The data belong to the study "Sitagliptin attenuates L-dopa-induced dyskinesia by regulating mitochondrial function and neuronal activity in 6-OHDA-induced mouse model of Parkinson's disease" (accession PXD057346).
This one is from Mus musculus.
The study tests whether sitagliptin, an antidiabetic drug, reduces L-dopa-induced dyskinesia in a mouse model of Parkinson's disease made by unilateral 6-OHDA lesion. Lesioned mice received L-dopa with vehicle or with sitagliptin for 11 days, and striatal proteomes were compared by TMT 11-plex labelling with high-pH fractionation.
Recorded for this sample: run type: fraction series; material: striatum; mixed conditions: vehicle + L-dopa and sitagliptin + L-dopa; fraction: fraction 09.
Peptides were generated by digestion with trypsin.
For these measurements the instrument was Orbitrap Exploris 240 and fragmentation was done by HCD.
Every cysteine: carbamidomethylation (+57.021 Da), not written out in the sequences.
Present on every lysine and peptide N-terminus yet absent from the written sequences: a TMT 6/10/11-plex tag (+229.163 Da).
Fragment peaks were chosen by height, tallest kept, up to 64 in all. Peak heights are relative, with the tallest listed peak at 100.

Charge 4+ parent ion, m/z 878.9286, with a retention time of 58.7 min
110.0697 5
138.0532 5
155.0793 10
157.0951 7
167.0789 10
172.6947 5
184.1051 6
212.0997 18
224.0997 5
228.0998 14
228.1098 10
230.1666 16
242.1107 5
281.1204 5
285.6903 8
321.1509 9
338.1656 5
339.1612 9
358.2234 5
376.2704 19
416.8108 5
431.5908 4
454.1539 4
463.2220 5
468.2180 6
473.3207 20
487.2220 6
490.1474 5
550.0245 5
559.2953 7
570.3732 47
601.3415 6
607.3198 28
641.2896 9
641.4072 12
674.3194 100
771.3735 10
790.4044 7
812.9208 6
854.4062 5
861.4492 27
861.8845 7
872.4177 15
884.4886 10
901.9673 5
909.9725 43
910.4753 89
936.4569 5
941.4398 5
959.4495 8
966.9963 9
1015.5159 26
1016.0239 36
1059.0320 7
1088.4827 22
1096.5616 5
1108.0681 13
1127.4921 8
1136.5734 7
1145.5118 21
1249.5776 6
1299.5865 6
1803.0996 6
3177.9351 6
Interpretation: QNSDPTSEGPGPSPNPPSWVRPDNEAPPK (0.99)
Modified residues: only the fixed ones | Elemental formula: C147[13C]8H236N40[15N]2O51 | Calculated monoisotopic mass: 3511.7374 Da | Precursor mass error: -14.8 ppm | Protein match: Misshapen-like kinase 1 (Mink1, Q9JM52) | Observed mass: 3511.685 Da
Assigned peaks: 155.08 is int GP | 184.11 is int PN-CO | 212.10 is int PN | 224.10 is int GPS-H2O | 230.17 is whole tag | 242.11 is int GPS | 285.69 is y3++ | 339.16 is int PGPS | 358.22 is b1 | 376.27 is y1 | 468.22 is int PPSW | 473.32 is y2 | 559.30 is b3 | 570.37 is y3 | 641.41 is y4 | 674.32 is b4 | 771.37 is b5 | 812.92 is y12++ | 854.41 is b6-H2O | 861.45 is y13++ | 872.42 is b6 | 884.49 is y6 | 909.97 is y14++ | 910.48 is y14++ M+1 | 941.44 is b7-H2O | 959.45 is b7 | 967.00 is y15++ | 1015.52 is y16++ | 1016.02 is y16++ M+1 | 1059.03 is y17++ | 1088.48 is b8 | 1096.56 is y8 | 1127.49 is b9-H2O | 1145.51 is b9 | 1299.59 is b11